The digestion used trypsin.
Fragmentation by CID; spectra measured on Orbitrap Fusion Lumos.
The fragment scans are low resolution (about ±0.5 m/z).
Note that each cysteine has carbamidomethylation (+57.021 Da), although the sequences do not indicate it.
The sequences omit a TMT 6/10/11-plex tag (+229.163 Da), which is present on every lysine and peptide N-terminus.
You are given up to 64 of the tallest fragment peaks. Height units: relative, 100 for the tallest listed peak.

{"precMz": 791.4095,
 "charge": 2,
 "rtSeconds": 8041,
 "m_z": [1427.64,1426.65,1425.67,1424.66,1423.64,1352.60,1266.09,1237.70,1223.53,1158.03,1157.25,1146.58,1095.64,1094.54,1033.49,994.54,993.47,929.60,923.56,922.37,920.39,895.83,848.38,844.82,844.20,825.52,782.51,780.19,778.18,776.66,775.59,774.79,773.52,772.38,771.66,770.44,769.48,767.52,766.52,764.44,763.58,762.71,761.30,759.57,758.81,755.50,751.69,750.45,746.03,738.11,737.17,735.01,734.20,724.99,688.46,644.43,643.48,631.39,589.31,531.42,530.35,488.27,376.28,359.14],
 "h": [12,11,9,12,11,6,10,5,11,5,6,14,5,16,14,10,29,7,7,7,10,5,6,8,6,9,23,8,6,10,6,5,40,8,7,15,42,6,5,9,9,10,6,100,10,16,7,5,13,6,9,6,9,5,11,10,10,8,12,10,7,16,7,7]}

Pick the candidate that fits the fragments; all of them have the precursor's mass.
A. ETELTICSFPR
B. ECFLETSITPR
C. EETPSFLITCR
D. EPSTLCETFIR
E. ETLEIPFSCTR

Option: C; peptide: EETPSFLITCR. A count of matched b and y ions gives 4 for A, 2 for B, 10 for C, 4 for D and 4 for E.

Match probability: 99%
Ion assignments: 773.52 = b5, 993.47 = y8, 782.51 = precursor-H2O++, 1094.54 = y9, 488.27 = b2, 1146.58 = b8, 1033.49 = b7, 589.31 = b3, 1223.53 = y10, 920.39 = b6, 994.54 = y8 M+1, 359.14 = b1, 1095.64 = y9 M+1